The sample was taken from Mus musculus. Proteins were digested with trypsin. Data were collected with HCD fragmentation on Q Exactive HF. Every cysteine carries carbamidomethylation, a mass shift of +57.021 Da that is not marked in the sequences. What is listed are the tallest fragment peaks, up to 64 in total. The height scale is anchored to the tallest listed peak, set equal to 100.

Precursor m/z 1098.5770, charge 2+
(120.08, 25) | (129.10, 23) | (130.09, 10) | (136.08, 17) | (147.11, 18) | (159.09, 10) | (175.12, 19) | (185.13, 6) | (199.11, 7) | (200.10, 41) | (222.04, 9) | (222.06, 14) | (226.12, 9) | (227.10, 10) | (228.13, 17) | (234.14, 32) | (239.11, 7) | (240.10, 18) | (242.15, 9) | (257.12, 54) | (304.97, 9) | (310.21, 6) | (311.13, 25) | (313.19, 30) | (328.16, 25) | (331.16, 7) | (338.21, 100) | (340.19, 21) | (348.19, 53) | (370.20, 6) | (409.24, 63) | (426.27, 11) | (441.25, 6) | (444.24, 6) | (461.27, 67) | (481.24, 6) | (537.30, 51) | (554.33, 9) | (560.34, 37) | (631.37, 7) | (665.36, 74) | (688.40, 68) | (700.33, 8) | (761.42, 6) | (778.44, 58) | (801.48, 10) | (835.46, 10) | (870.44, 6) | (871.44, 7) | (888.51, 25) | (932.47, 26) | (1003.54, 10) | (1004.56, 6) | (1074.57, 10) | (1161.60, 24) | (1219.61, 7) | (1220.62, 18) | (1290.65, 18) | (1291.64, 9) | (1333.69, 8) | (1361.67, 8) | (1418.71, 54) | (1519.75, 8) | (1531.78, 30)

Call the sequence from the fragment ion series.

The 2+ precursor at m/z 1098.5770 corresponds to a neutral mass of 2195.139 Da.

y ions read from the C-terminal end; the starting point is water plus a proton (19.018):
y1 147.11: +128.09 = K
y2 234.14: +87.03 = S
y3 348.19: +114.05 = N
y4 461.27: +113.08 = L/I
y5 560.34: +99.07 = V
y6 631.37: +71.03 = A
y7 688.40: +57.03 = G
y8 801.48: +113.08 = L/I
y9 888.51: +87.03 = S
y10 1003.54: +115.03 = D
y11 1074.57: +71.03 = A
y12 1161.60: +87.03 = S
y13 1290.65: +129.05 = E
y14 1361.67: +71.02 = A
y16 1531.78: +170.11 = a gap that may be A + V, or G + L/I (this step gives no order)
Between the last y ion and the whole peptide (MH+): 664.37 = a gap, not read here

Stepping through the b ions from the N-terminus, beginning from a proton (1.007):
b? 338.21: +337.20 = a gap, not read here
b? 409.24: +71.03 = A
b? 537.30: +128.06 = Q
b? 665.36: +128.06 = Q
b? 778.44: +113.08 = L/I
b? 835.46: +57.02 = G

Partial sequence: <gap 337.20>AQQLGAESADSLGAVLNSK. Each L may be isoleucine.

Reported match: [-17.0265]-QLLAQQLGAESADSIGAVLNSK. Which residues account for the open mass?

[-17.0265]-QLL accounts for the 337.20 gap (calc. 337.200).
The whole peptide comes to 2195.143 Da, against 2195.139 measured.

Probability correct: 99%
Ions assigned:
  338.21 b(3)
  665.36 b(6)
  688.40 y(7)
  461.27 y(4)
  409.24 b(4)
  778.44 b(7)
  1418.71 y(15)
  257.12 QQ internal
  348.19 y(3)
  537.30 b(5)
  200.10 AQ internal
  560.34 y(5)
  234.14 y(2)
  313.19 LAQ internal
  1531.78 y(16)
  328.16 AQQ internal
  888.51 y(9)
  1161.60 y(12)
  129.10 y(1)-H2O
  147.11 y(1)
  1290.65 y(13)
  228.13 LN internal
  426.27 LLAQ internal
  835.46 b(8)
  1074.57 y(11)
  130.09 y(1)-NH3
  1003.54 y(10)
  801.48 y(8)
  242.15 QL internal
  1361.67 y(14)
  631.37 y(6)
  331.16 y(3)-NH3
  310.21 a(3)
  761.42 b(7)-NH3
  370.20 QQL internal
  444.24 y(4)-NH3
  185.13 LA internal